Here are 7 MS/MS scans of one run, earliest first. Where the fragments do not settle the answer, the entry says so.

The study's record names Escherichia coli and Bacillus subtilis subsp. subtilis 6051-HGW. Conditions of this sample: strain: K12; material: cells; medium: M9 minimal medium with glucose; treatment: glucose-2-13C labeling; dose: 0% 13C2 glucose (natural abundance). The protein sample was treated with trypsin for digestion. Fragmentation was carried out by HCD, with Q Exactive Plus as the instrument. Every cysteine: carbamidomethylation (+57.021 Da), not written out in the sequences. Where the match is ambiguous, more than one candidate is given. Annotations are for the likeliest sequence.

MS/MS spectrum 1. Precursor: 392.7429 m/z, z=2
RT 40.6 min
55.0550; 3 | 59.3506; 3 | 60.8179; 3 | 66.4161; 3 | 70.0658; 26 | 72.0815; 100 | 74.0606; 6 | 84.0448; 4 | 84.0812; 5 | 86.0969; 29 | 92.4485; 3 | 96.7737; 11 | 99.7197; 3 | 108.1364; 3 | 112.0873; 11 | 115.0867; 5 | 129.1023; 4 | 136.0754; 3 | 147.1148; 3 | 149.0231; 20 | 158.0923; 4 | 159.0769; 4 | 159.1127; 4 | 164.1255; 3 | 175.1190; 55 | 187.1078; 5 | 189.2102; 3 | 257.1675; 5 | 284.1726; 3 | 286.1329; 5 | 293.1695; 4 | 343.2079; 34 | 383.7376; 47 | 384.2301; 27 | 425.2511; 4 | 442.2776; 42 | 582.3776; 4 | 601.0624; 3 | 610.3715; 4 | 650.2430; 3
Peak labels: -
Candidate sequences: unassigned

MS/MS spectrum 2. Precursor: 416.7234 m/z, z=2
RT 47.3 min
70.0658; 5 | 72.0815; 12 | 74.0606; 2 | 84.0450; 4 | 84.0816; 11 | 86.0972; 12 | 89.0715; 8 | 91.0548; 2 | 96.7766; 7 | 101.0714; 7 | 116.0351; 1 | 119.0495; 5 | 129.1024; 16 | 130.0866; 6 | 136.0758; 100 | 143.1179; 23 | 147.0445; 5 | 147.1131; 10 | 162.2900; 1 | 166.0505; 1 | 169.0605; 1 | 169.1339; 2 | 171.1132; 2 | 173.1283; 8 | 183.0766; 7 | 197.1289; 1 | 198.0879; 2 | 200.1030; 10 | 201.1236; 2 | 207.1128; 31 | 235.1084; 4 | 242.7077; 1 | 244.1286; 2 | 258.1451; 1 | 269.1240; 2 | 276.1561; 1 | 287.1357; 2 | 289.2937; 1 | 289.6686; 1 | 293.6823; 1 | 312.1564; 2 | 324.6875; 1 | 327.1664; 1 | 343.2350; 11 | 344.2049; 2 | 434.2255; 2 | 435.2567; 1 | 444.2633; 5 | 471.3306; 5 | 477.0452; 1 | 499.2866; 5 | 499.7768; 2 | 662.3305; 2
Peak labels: 147.1131 y1 +K | 276.1561 y2 +E | 434.2255 y4 +SA | 662.3305 y6 +DL | 171.1132 b2 +AV | 129.1024 y1-H2O | 130.0866 y1-NH3 | 143.1179 a2 | 258.1451 a3 | 72.0815 V immonium | 84.0450 E-H2O immonium | 84.0816 K-NH3 immonium | 86.0972 L/I immonium
Candidate sequences: {"AVDLSAEK": "medium"}

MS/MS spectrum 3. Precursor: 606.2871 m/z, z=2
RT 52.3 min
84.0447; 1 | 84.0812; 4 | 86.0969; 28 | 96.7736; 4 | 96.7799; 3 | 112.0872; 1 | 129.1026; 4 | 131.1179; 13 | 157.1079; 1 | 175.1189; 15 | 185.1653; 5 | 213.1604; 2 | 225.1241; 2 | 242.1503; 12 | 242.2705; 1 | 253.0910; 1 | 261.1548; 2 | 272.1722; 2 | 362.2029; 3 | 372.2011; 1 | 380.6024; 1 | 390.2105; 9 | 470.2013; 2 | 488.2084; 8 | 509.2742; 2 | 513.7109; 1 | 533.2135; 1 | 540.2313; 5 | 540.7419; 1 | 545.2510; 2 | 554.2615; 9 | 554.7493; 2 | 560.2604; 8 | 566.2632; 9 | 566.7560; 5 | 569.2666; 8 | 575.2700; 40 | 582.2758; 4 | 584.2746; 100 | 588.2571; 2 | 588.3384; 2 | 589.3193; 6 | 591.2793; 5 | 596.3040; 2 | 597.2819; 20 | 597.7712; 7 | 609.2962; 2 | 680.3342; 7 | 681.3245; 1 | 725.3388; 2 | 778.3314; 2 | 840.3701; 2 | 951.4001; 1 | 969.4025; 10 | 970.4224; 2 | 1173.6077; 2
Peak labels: -
Candidate sequences: not identified

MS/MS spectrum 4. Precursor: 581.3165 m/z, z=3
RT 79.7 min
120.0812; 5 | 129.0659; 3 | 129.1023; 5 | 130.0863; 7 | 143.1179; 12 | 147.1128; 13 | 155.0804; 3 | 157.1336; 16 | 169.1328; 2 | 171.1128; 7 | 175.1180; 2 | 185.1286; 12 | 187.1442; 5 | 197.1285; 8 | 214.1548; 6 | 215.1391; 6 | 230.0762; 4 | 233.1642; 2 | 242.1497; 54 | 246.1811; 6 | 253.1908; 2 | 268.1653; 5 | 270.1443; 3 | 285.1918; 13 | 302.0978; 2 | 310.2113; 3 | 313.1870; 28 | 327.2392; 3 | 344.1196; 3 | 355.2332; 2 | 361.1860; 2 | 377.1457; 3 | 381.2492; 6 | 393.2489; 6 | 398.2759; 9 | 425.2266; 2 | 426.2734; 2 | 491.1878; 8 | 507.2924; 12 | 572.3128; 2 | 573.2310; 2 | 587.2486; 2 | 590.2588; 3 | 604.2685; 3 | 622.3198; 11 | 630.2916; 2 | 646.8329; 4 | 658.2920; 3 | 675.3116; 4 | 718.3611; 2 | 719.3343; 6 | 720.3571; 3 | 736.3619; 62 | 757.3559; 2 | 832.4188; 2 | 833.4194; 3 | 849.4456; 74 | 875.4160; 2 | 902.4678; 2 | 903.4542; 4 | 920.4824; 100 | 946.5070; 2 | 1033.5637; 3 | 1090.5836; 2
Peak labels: -
Candidate sequences: no peptide assigned
A peptide near this m/z would explain some peaks: AGIALNDNFVK [z=2] - 129.0659 b2 | 147.1128 y1 | 242.1497 b3 | 246.1811 y2 | 313.1870 b4 | 393.2489 y3 | 426.2734 b5 | 507.2924 y4 | 622.3198 y5 | 736.3619 y6 | 849.4456 y7 | 920.4824 y8 | 1033.5637 y9 | 1090.5836 y10

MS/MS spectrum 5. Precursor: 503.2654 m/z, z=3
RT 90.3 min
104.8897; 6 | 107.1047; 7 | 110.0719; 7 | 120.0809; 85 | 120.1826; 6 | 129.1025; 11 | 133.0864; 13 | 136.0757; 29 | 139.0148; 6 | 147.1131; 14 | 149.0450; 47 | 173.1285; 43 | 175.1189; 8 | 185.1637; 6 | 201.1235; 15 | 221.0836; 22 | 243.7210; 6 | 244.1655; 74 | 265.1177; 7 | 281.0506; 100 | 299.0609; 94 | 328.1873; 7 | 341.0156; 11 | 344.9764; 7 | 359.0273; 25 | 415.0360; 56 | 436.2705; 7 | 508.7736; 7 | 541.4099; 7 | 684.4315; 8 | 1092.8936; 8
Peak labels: -
Candidate sequences: unknown

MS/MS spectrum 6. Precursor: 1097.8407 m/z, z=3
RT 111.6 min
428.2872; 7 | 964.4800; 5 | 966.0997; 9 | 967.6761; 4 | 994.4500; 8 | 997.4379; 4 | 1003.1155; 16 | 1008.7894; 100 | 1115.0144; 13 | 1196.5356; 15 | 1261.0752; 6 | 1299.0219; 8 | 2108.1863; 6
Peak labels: -
Candidate sequences: unassigned

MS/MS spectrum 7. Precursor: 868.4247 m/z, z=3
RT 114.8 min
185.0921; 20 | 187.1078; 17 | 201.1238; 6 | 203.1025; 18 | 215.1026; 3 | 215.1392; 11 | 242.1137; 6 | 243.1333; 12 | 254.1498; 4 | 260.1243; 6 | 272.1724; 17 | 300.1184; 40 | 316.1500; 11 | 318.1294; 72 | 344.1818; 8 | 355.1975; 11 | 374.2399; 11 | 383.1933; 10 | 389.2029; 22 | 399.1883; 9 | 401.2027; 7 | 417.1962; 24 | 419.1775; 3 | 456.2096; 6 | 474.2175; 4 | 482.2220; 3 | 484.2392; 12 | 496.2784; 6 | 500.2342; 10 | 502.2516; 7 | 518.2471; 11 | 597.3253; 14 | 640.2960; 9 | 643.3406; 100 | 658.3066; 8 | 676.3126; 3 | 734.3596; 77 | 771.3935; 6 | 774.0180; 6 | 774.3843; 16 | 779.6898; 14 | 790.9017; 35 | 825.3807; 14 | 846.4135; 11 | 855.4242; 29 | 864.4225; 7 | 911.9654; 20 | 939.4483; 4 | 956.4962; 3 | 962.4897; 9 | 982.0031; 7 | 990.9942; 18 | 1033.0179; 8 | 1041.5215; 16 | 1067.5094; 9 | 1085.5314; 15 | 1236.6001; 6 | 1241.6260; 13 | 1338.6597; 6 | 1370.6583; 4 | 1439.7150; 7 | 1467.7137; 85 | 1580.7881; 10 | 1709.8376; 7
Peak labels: -
Candidate sequences: unassigned